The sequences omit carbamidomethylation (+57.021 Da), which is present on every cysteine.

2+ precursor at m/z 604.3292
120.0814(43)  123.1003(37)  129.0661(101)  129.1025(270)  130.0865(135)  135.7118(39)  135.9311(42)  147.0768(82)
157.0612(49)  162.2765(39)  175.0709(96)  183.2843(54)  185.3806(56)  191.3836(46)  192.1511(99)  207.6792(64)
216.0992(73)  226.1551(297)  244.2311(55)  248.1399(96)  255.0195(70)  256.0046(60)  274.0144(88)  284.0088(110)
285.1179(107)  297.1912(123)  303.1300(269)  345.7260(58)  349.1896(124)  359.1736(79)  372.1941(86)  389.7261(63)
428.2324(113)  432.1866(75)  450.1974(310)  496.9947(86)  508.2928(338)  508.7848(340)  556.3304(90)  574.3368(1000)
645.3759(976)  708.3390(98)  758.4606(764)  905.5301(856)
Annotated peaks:
349.1896 y3 +AMK
574.3368 y5 +PK
645.3759 y6 +A
758.4606 y7 +L
905.5301 y8 +F
175.0709 b2 +SS
303.1300 b3 +Q
450.1974 b4 +F
129.1025 y1-H2O
130.0865 y1-NH3
508.7848 y9-NH3++
157.0612 b2-H2O
285.1179 b3-H2O
432.1866 b4-H2O
147.0768 a2
216.0992 int. SQ
226.1551 int. PK
297.1912 int. APK
428.2324 int. PKAM
120.0814 imm F
Possible sequences:
1. SSQFLAPKAMK (0.99)
Formula: C54H90N14O15S; Share of listed intensity explained: 76%; Bond coverage: 6 of 10; Protein match: START domain-containing protein 10 (STARD10, Q9Y365); Residues: 203-213; Taxon: Homo sapiens; Neutral mass: 1206.644 Da; Stretches of unproven order: P7-K8, A9-K11

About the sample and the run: The origin of the sample is Homo sapiens. The protease used was trypsin. Ions fragmented via HCD.